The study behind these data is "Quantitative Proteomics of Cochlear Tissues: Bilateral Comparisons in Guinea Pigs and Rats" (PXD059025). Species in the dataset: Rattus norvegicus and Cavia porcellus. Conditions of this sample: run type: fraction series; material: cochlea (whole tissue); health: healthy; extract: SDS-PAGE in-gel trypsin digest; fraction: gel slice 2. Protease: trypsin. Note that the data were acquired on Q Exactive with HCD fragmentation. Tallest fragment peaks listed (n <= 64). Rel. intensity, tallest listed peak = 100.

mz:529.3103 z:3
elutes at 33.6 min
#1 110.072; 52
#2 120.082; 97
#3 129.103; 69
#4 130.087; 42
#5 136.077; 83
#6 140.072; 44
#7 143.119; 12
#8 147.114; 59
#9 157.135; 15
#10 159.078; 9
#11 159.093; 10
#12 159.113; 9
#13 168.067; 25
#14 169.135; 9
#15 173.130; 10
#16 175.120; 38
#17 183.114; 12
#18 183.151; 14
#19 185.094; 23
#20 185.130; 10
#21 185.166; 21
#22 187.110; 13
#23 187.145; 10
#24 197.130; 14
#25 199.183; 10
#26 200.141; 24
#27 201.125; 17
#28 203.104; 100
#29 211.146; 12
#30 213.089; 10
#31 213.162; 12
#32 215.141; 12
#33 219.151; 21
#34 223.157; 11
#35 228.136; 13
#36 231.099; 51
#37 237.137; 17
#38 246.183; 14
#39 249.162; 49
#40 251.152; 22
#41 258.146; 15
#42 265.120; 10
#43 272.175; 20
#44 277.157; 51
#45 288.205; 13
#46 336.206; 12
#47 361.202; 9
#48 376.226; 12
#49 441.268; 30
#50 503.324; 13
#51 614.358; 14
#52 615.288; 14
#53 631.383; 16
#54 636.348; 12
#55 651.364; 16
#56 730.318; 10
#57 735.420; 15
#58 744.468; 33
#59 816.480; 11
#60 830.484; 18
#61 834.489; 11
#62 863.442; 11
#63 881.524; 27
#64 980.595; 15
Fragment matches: 110.072: imm H | 129.103: y_1-H2O+ | 130.087: y_1-NH3+ | 136.077: imm Y | 147.114: y_1+ | 203.104: a_2+ | 213.089: b_2-H2O+ | 215.141: y_4-NH3++ | 231.099: b_2+ | 246.183: y_2+ | 258.146: internal GSL | 336.206: internal VVH | 376.226: internal YLV | 441.268: y_8++ | 503.324: y_5+ | 614.358: y_6-NH3+ | 631.383: y_6+ | 744.468: y_7+ | 881.524: y_8+ | 980.595: y_9+
Best hit: TEYLVVHLQGSLVK
Conf.: high, 99%
Modifications: none; Theoretical neutral mass: 1584.8875 Da; Precursor error: +13.6 ppm; Explained intensity: 45%; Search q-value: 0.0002; Order taken from the database: T1-E2, Y3-V5, G10-L12